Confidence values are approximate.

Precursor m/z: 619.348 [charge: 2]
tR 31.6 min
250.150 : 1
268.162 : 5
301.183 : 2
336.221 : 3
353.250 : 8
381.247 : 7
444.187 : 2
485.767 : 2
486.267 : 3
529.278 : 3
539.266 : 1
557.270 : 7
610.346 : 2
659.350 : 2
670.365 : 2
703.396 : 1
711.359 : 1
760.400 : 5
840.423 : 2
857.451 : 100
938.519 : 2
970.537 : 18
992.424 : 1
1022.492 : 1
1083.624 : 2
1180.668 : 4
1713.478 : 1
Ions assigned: 250.15 b(3)-H2O, 268.16 b(3), 301.18 y(3), 353.25 a(4), 381.25 b(4), 444.19 int. PTMN, 485.77 y(9)++, 557.27 int. PTMNL, 610.35 precursor-H2O++, 659.35 y(6), 760.40 y(7), 840.42 y(8)-NH3, 857.45 y(8), 970.54 y(9), 1083.62 y(10), 1180.67 y(11)
Hits:
* GPILPTMNLPGK 99%
Monoisotopic mass: 1236.6900 Da
Cleavages seen: 7 of 11
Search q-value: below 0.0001
Taxon: Periconia digitata
Residues whose order the peaks leave open: M7-L9, P10-K12

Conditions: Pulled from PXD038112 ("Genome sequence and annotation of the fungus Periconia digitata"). Derived from Periconia digitata. Sample conditions: strain: Y3 (CNCM I-4278); material: mycelium. The proteins underwent trypsin digestion. MS instrument: timsTOF Pro.